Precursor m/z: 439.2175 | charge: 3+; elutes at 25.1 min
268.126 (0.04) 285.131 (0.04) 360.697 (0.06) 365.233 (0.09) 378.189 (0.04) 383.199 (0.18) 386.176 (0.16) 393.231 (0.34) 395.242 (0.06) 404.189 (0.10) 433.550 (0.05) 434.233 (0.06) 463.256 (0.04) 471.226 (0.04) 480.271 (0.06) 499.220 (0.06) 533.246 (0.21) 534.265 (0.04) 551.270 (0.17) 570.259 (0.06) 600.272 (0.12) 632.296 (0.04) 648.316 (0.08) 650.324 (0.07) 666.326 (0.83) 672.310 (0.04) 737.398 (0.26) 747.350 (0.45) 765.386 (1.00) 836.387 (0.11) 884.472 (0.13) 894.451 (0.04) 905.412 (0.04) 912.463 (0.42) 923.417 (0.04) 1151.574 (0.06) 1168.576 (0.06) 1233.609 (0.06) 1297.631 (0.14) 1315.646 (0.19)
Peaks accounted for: y3 = 404.19, y5 = 650.32, y7 = 836.39, y8 = 923.42, b3 = 393.23, b4 = 480.27, b6 = 666.33, b7 = 765.39, b7(2+) = 383.20, b8 = 912.46, y3-H2O = 386.18, y4-H2O = 533.25, y6-H2O = 747.35, y8-H2O = 905.41, b5-NH3 = 534.27, b6-H2O = 648.32, b8-H2O = 894.45, a3 = 365.23, a7 = 737.40, a8 = 884.47, parent-NH3(3+) = 433.55, parent = 1315.65, FH internal = 285.13, DVFH internal = 499.22
Ranked matches:
1. RVHSADVFHTF (0.99)
Theoretical neutral mass: 1314.6469 Da; Mass error: -12.3 ppm; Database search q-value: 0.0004; Protein match: Prostacyclin synthase (PTGIS, Q16647); Residues: 197-207; Order taken from the database: R1-H3, A5-D6, H9-F11

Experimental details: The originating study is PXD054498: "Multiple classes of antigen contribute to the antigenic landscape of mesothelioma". The origin of the sample is Homo sapiens. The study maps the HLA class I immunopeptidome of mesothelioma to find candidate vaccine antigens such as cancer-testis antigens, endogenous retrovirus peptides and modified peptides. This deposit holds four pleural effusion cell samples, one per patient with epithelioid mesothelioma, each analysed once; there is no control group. Conditions of this sample: material: pleural effusion cells; clinical group: epithelioid malignant pleural mesothelioma; extract: HLA class I peptides (W6/32 immunoprecipitation). No protease was added before measurement. MS used: Bruker Daltonics timsTOF series.